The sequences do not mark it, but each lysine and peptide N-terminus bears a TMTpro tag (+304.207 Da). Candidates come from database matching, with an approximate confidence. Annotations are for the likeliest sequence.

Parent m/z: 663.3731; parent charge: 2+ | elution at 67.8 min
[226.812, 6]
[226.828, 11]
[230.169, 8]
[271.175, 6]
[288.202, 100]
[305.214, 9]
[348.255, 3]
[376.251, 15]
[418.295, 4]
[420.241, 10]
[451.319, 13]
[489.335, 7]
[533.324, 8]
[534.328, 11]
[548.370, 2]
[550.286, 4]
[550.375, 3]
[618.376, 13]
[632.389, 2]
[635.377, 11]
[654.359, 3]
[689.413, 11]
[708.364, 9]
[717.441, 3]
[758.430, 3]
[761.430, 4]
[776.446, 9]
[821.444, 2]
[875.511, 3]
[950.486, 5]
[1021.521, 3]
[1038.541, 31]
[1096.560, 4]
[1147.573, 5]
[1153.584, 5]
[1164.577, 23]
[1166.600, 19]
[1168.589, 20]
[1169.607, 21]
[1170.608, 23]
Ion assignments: 288.202 = y2 +IR | 708.364 = y6 | 950.486 = y8 +IE | 376.251 = b1 +A | 489.335 = b2 +I | 618.376 = b3 +E | 689.413 = b4 +A | 776.446 = b5 +S | 1038.541 = b7 +FD | 271.175 = y2-NH3 | 758.430 = b5-H2O | 348.255 = a1 | 305.214 = intact tag
Top hit: AIEASFDIR [99%]
Formula: C53[13C]7H97N13[15N]2O18 | Monoisotopic mass: 1324.7312 Da | Mass error: +0.4 ppm | Bonds covered: 6 of 8 | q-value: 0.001 | Observed mass: 1324.732 Da | Order not fixed by the main ion series: F6-D7, I8-R9

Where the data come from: Sample origin: Bdellovibrio bacteriovorus HD100. Conditions of this sample: strain: HD100 and K-12 MG1655; material: cell pellet; genotype: wild type; medium: Ca/HEPES buffer. The peptides come from proteins digested with trypsin. Tandem mass spectra were obtained on Orbitrap Fusion Lumos.